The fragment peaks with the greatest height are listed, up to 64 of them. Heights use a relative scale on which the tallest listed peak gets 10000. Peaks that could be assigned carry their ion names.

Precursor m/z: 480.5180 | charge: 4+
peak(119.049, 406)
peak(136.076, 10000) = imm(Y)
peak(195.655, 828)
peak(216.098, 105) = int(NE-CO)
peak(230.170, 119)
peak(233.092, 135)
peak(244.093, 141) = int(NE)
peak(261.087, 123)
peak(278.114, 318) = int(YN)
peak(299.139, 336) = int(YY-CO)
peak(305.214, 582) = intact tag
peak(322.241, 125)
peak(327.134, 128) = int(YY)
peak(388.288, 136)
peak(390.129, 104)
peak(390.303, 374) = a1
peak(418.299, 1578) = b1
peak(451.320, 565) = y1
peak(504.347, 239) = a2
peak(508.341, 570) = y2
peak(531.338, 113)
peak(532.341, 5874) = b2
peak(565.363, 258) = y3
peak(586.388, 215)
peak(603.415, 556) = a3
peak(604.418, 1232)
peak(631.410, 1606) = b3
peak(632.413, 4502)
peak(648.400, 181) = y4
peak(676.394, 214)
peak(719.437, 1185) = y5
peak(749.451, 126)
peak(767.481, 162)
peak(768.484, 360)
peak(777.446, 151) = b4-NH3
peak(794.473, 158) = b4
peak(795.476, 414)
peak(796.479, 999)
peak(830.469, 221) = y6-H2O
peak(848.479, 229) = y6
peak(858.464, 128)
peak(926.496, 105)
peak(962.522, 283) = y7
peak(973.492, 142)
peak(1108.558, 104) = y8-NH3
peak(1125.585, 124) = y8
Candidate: (+304.21)-INVYYNEAT(-18.01)GGK(+304.21) (prob. 85%)
PTMs: a TMTpro tag on the N-terminus, dehydration on T9 and a TMTpro tag on K12
Monoisotopic mass: 1918.0446 Da
Cleavages seen: 11 of 11
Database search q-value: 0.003
Neutral mass: 1918.043 Da
Order taken from the database: none

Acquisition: Sample species: Rattus norvegicus. Sample conditions: material: hippocampus; time: aged (70 weeks old at start); tmt mix: ethanol gavage and water gavage rats; fraction: 8. Enzyme: trypsin. Instrument for these spectra: Q Exactive HF.